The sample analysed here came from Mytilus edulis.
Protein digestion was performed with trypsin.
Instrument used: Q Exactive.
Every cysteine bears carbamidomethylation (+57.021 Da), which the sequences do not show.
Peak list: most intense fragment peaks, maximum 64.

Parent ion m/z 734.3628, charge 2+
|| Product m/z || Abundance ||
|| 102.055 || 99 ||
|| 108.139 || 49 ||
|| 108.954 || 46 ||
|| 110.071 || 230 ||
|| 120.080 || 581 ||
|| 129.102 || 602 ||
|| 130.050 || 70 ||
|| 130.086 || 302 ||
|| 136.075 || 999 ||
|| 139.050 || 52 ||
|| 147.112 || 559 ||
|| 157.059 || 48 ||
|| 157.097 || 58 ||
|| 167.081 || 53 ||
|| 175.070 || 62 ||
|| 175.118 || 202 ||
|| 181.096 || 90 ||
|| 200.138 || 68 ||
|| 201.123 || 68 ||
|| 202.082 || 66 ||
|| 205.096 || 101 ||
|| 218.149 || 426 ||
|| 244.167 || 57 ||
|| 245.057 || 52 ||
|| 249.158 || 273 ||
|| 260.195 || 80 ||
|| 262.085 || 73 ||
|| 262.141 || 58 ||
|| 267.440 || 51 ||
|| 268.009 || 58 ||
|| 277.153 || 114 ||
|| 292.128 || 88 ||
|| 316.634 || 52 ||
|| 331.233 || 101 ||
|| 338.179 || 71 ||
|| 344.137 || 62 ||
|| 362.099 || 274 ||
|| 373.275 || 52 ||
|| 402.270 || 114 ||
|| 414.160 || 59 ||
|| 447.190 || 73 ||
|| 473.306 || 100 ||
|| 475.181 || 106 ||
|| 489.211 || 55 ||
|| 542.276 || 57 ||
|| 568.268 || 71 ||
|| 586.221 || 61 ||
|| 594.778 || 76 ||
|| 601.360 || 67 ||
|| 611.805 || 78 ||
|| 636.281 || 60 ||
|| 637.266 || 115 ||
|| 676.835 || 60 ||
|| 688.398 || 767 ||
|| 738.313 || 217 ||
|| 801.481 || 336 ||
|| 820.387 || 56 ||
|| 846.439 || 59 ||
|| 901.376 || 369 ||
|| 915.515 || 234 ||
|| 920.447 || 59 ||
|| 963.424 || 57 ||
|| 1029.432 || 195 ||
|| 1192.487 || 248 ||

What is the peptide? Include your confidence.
{"FGSNM(+15.99)NISQAALAK": 0.99}

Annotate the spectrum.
[(120.080, "imm(F)"), (129.102, "y1-H2O"), (130.086, "y1-NH3"), (147.112, "y1"), (200.138, "y2-H2O"), (201.123, "y2-NH3"), (205.096, "b2"), (218.149, "y2"), (292.128, "b3"), (331.233, "y3"), (402.270, "y4"), (473.306, "y5"), (489.211, "internal NM(+15.99)NI"), (601.360, "y6"), (688.398, "y7"), (801.481, "y8"), (915.515, "y9")]

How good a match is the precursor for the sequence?
The calculated m/z equals 734.3667; accordingly, the error equals -5.3 ppm.

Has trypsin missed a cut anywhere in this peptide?
None present.

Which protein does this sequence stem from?
Nicotinic receptor-associated protein 1,Protein BONZAI 1,Copine-E,Copine-5,Protein BONZAI 2,Copine-8,Copine-1,Copine-2,Copine-A,Copine-4,Copine-B,Cop ine-9,Copine-7,Copine-6,Copine-3 (MEDL_12388, A0A8S3QL98), residues 643 to 656.